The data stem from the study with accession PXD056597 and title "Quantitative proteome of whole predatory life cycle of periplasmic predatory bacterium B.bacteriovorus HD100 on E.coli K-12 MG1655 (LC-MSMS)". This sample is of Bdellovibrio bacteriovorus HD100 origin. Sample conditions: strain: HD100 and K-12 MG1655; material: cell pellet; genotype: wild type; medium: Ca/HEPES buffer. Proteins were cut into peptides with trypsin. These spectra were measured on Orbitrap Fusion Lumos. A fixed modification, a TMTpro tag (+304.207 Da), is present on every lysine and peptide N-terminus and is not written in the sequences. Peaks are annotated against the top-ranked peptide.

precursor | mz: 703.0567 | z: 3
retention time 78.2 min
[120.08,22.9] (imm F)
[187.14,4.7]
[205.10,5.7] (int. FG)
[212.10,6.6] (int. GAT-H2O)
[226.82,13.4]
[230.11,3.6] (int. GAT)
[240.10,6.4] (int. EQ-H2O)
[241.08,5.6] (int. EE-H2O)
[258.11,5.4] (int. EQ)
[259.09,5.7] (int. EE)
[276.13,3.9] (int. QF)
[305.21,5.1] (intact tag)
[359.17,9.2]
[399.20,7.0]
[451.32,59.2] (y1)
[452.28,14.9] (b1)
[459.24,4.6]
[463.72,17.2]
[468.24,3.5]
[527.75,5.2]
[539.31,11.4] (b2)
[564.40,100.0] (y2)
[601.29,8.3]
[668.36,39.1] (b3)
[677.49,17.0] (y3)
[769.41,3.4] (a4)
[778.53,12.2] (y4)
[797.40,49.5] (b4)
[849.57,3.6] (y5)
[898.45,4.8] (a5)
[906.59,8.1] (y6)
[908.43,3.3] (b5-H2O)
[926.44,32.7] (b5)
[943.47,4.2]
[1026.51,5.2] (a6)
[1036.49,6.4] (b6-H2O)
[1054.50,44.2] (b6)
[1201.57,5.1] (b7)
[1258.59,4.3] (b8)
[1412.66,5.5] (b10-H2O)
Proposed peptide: FSEEEQFGATIIK (prob. 99%)
Elemental formula: C84[13C]14H153N17[15N]4O29 | Mass error: -0.5 ppm | Cleavages seen: 12 of 12 | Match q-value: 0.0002 | From protein: Chaperonin GroEL (groEL, Q6MRI1) | Species: Bdellovibrio bacteriovorus | Observed mass: 2106.148 Da | Residues whose order the peaks leave open: none